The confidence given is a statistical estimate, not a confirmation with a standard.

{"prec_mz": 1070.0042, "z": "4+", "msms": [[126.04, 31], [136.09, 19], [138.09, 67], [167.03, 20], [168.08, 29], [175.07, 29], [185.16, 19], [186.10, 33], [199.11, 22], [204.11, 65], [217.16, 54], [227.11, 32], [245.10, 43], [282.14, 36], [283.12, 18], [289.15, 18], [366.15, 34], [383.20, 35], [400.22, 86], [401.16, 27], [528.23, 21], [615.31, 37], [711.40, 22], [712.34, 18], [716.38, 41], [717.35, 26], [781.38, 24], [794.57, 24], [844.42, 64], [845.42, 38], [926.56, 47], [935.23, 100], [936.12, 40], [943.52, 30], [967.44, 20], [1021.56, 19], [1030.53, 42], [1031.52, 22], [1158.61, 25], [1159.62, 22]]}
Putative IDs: not identified

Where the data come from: The material is from Mus musculus. Acquired on Orbitrap Fusion Lumos. Fragment m/z values are accurate only to about 0.5.